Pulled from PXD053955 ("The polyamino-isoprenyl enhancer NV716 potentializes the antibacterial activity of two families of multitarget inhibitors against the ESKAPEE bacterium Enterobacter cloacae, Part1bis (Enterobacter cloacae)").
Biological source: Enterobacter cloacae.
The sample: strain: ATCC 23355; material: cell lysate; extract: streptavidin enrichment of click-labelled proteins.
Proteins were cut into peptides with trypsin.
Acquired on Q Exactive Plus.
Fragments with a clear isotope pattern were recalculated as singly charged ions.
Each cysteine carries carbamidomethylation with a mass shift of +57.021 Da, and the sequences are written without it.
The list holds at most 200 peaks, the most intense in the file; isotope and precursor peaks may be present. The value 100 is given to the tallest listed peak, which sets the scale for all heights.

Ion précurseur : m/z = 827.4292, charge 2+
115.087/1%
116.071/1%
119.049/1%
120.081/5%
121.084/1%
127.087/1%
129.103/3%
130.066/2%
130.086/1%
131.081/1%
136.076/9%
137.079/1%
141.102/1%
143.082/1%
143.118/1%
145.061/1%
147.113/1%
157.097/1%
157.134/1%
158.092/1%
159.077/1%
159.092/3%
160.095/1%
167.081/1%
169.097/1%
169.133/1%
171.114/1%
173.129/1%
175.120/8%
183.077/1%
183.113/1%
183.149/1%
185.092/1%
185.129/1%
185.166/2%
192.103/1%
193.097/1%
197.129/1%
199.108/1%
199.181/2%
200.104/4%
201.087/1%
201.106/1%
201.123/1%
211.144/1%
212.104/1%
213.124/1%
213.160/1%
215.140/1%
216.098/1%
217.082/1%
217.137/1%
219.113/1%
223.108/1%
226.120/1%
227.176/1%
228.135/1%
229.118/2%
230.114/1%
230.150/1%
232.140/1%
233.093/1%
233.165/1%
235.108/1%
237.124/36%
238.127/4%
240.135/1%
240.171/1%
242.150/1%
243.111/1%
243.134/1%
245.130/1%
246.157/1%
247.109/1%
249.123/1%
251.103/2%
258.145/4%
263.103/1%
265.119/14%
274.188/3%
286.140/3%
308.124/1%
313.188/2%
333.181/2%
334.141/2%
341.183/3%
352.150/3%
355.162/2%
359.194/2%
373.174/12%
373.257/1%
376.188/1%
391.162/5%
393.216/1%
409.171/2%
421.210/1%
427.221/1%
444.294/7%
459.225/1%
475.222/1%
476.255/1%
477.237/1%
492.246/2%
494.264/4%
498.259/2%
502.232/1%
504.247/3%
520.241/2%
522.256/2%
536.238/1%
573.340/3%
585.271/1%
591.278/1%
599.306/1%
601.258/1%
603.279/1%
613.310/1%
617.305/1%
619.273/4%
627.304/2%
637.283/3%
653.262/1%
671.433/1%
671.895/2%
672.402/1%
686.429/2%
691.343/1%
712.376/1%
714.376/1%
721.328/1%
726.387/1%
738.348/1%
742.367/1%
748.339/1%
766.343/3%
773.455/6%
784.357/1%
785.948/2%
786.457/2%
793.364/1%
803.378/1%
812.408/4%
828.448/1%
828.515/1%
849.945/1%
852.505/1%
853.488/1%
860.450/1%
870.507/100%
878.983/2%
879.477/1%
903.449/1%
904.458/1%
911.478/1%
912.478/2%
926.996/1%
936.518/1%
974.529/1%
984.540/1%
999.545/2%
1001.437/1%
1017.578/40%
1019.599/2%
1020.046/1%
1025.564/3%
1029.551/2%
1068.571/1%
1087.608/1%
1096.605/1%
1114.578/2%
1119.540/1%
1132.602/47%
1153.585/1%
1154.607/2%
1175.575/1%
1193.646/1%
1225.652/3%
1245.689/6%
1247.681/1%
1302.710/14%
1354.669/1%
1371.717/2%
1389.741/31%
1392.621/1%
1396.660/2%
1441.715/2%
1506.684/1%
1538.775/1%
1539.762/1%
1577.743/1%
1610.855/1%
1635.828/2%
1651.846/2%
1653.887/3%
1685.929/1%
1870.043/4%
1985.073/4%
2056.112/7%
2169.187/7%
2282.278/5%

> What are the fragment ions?
120.081 (immonium F); 121.084 (immonium F+i); 136.076 (immonium Y); 137.079 (immonium Y+i); 143.118 (GL-28 internal); 145.061 (SG internal); 157.097 (PS-28 internal); 158.092 (y1-17); 167.081 (PS-18 internal); 171.114 (GL internal); 173.129 (SL-28 internal); 175.120 (y1); 183.077 (EA-18 internal); 183.113 (SL-18 internal); 185.092 (PS internal); 201.087 (EA internal); 201.123 (SL internal); 215.140 (LE-28 internal); 223.108 (YS-28 internal); 229.118 (LD internal); 233.093 (YS-18 internal); 235.108 (DF-28 internal); 237.124 (a2); 238.127 (a2+i); 240.135 (SGL-18 internal); 243.134 (LE internal); 245.130 (FP internal); 247.109 (b2-18); 251.103 (YS internal); 258.145 (SGL internal); 263.103 (DF internal); 265.119 (b2); 274.188 (y2); 286.140 (GLD internal); 308.124 (YSG internal); 334.141 (b3-18); 352.150 (b3); 373.174 (SGLD internal); 373.257 (y3); 376.188 (LDF internal); 391.162 (b4-18); 409.171 (b4); 421.210 (YSGL internal); 427.221 (PSLE internal); 444.294 (y4); 494.264 (a5); 498.259 (PSLEA internal); 504.247 (b5-18); 522.256 (b5); 573.340 (y5); 619.273 (b6-18); 637.283 (b6); 766.343 (b7-18); 773.455 (y7); 784.357 (b7); 853.488 (y8-17); 870.507 (y8); 1017.578 (y9); 1132.602 (y10); 1245.689 (y11); 1302.710 (y12); 1389.741 (y13)

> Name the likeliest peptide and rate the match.
TYSGLDFPSLEAVVR
P(correct): 99%

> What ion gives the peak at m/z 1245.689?
The ion observed at m/z 1245.689 is y11. It represents the last 11 residues (LDFPSLEAVVR), charge 1+.

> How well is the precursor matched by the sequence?
The theoretical m/z is 827.4278, which gives an error of +1.7 ppm.